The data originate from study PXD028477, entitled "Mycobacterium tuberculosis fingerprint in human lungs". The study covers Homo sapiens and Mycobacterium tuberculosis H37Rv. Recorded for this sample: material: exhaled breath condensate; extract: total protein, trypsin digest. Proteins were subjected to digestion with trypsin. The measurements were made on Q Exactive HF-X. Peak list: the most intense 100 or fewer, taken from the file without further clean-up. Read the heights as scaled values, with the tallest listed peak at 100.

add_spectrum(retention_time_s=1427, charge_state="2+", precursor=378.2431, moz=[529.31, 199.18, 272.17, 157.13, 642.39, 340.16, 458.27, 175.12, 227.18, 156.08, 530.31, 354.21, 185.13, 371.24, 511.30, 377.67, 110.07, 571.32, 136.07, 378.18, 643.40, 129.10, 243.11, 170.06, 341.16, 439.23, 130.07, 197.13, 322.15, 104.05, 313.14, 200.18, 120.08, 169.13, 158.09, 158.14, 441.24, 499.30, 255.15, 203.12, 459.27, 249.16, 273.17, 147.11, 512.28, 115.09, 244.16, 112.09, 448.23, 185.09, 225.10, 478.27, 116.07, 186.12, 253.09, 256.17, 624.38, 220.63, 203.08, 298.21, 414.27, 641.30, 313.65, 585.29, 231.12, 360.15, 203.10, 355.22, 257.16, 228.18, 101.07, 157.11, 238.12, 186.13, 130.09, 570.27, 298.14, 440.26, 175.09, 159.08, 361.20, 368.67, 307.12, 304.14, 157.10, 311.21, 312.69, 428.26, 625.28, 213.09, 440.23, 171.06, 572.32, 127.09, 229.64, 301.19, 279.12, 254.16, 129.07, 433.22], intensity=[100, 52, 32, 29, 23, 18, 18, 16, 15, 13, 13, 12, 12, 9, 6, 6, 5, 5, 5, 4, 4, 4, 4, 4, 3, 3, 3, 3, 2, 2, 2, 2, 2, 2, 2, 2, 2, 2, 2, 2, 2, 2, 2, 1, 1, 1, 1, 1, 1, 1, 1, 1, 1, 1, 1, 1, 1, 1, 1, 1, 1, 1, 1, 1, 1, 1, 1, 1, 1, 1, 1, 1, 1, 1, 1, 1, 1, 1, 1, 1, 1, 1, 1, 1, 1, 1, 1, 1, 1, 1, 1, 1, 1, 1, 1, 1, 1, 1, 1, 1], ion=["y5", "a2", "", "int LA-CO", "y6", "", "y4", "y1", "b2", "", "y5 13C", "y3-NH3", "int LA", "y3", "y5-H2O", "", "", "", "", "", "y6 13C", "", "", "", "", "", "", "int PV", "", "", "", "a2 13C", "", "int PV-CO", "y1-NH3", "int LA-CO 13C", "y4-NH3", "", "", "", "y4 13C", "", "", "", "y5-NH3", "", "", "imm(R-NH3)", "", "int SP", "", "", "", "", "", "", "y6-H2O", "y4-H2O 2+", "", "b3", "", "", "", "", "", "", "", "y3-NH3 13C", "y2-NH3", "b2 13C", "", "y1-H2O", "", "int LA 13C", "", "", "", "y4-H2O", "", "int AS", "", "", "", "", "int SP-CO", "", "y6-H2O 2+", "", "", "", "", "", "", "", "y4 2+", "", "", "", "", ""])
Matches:
* LLASPVR 98%
Theoretical neutral mass: 754.4701 Da; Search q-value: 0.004; From protein: Alpha-2-macroglobulin (A2M, Q7SIH1); Residues: 704-710; Organism: Bos taurus; Neutral mass: 754.472 Da; Termini: one end was not made by the enzyme